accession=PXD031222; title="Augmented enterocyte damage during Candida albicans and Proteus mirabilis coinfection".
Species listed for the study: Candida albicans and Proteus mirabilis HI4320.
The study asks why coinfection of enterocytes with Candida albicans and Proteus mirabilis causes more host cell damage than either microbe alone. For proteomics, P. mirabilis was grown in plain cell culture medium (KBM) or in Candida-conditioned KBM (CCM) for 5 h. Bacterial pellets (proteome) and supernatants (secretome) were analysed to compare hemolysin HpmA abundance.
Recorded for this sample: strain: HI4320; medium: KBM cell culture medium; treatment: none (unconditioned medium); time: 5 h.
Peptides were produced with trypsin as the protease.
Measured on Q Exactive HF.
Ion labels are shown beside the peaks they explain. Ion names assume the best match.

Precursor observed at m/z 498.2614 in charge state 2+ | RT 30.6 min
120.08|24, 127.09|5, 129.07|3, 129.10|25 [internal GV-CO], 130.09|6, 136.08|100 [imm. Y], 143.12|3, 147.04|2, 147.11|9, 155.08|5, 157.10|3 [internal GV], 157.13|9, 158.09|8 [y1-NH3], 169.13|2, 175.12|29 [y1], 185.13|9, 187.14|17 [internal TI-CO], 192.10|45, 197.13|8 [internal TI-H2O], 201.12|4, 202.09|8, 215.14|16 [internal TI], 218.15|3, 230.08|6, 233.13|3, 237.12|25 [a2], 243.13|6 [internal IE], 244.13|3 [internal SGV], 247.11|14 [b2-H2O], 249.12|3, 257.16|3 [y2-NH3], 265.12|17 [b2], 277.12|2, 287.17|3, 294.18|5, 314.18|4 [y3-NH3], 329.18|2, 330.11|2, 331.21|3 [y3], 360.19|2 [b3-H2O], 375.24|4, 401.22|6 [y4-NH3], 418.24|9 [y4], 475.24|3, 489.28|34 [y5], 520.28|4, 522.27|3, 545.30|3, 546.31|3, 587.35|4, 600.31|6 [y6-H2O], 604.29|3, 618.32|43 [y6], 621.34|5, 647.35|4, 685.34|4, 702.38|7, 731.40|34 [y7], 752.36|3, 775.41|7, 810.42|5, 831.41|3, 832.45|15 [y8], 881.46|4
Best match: YTIEASGVR - almost certain, 99%
Mods: none
Elemental formula: C43H70N12O15
Precursor error: -0.1 ppm
Intensity explained: 65%
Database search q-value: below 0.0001
Taxon: Proteus mirabilis
Neutral mass: 994.508 Da